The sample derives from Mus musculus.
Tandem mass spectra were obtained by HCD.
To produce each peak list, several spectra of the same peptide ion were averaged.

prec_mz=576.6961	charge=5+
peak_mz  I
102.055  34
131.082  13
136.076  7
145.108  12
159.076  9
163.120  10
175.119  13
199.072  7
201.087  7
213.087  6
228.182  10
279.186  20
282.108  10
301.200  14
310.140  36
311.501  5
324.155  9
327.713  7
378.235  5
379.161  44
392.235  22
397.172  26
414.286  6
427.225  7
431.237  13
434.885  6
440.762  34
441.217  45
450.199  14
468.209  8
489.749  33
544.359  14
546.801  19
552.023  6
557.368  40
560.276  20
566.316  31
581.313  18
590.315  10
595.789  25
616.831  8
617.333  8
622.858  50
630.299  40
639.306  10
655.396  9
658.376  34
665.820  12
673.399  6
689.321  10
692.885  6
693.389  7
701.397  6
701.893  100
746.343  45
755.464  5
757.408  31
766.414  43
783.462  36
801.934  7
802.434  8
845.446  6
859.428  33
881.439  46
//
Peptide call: [iTRAQ4plex]-K[iTRAQ4plex]AS[Phospho]PEPPDSAESALK[iTRAQ4plex]LGEEQQR
Estimated probability: 99%
Other candidates: none in contention
Formula: C111[13C]9H200N32[15N]3O44P; Calculated mass: 2878.4439 Da; Intensity explained: 79%; Protein match: Probable E3 ubiquitin-protein ligase IRF2BPL (Irf2bpl, Q8K3X4); Order not fixed by the main ion series: K1-E5, P7-D8
Interpreted peaks: {"175.12": "y1", "431.24": "y3", "560.28": "y4", "689.32": "y5", "746.34": "y6", "859.43": "y7", "566.32": "y8^2", "622.86": "y9^2", "658.38": "y10^2", "701.89": "y11^2", "766.41": "y12^2", "801.93": "y13^2", "845.45": "y14^2", "881.44": "b5", "489.75": "b6^2", "595.79": "b8^2", "639.31": "b9^2", "692.89": "y11-H2O^2", "757.41": "y12-H2O^2", "557.37": "b3-H3PO4", "279.19": "b3-H3PO4^2", "327.71": "b4-H3PO4^2", "783.46": "b5-H3PO4", "392.24": "b5-H3PO4^2", "440.76": "b6-H3PO4^2", "546.80": "b8-H3PO4^2", "590.32": "b9-H3PO4^2", "630.30": "b9-H2O^2", "665.82": "b10-H2O^2", "131.08": "int SA-CO", "159.08": "int SA", "201.09": "int AE", "213.09": "int PD", "310.14": "int PPD", "324.16": "int PEP", "397.17": "int PPDS", "468.21": "int PPDSA", "544.36": "int SALK[iTRAQ4plex]", "102.06": "Imm-E", "145.11": "whole tag", "693.39": "y11-H2O^2+i", "802.43": "y13^2+i"}